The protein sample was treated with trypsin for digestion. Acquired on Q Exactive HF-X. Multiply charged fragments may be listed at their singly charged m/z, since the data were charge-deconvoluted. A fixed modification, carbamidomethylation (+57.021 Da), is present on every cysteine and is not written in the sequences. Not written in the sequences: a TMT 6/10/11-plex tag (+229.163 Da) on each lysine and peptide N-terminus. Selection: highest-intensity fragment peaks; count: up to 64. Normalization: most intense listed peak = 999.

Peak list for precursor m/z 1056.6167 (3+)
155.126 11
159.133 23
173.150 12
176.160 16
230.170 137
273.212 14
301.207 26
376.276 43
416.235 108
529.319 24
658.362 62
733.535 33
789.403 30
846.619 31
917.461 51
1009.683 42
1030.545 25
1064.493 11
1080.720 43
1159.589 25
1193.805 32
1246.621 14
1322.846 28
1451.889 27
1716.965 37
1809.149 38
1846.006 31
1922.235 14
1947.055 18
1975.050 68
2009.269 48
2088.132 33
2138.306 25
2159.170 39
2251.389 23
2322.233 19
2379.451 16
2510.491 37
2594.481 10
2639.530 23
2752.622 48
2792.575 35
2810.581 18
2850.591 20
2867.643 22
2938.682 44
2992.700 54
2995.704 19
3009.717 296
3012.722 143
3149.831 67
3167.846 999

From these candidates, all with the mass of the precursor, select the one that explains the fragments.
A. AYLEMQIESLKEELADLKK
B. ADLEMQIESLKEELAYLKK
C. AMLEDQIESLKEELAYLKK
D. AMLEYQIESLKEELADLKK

Option B, ADLEMQIESLKEELAYLKK. Count the b and y ions that match: 7 for A, 34 for B, 28 for C and 7 for D.

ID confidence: high, 99%
Fragment ions:
mz,ion
230.17,intact tag
273.21,a1
301.21,b1
376.28,y1
416.24,b2
529.32,b3
658.36,b4
733.54,y2
789.40,b5
846.62,y3
917.46,b6
1009.68,y4
1030.55,b7
1080.72,y5
1159.59,b8
1193.81,y6
1246.62,b9
1322.85,y7
1451.89,y8
1716.97,b11
1809.15,y9
1846.01,b12
1922.24,y10
1947.06,a13
1975.05,b13
2009.27,y11
2088.13,b14
2138.31,y12
2159.17,b15
2251.39,y13
2322.23,b16
2379.45,y14
2510.49,y15
2639.53,y16
2752.62,y17
2792.58,b18
2867.64,y18
3167.85,p